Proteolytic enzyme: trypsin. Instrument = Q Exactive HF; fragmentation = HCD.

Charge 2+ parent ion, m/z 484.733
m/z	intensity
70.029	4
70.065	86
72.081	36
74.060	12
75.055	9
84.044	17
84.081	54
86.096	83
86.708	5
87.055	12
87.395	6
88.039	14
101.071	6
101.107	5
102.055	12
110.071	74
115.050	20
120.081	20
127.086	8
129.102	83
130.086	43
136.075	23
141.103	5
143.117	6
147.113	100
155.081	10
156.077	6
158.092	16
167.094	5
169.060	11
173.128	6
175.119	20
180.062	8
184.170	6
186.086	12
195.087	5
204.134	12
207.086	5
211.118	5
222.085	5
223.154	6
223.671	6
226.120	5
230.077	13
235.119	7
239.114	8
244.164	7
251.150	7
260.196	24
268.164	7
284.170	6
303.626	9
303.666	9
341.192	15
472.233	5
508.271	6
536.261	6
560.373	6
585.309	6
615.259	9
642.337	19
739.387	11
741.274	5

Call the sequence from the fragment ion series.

The precursor, m/z 484.733 with charge state 2+, has neutral mass 967.451 Da.

Take water plus a proton (19.018) as the start and read the y series from the C-terminus:
y1 147.113: +128.095 = K
y2 204.134: +57.021 = G
y3 341.192: +137.058 = H
y4 472.233: +131.041 = M
y6 642.337: +170.104 = perhaps A + V, or G + L/I (order unknown)
y7 739.387: +97.050 = P
Delta (MH+ - last y): 229.07 = perhaps D + N (order unknown)

Take a proton (1.007) as the start and read the b series from the N-terminus:
b 115.050: +114.043 = perhaps N, or G + G
b 230.077: +115.027 = D

Putting the steps together: [114.043 Da]DP[170.104 Da]MHGK. This is not a full sequence.

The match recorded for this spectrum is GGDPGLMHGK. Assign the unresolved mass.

Gap 114.043 -> GG (114.043)
Gap 170.104 -> GL (170.106)
Peptide mass: 967.455 Da (calculated).

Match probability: 99%
Fragment ions: imm. P = 70.065, imm. K-NH3 = 84.081, imm. L/I = 86.096, a2+ = 87.055, imm. D = 88.039, imm. K = 101.107, imm. H = 110.071, b2+ = 115.050, PG-CO internal = 127.086, y1-H2O+ = 129.102, y1-NH3+ = 130.086, y1+ = 147.113, PG internal = 155.081, HG internal = 195.087, y2+ = 204.134, b3+ = 230.077, PGL internal = 268.164, y3+ = 341.192, y4+ = 472.233, PGLMH internal = 536.261, y6+ = 642.337, y7+ = 739.387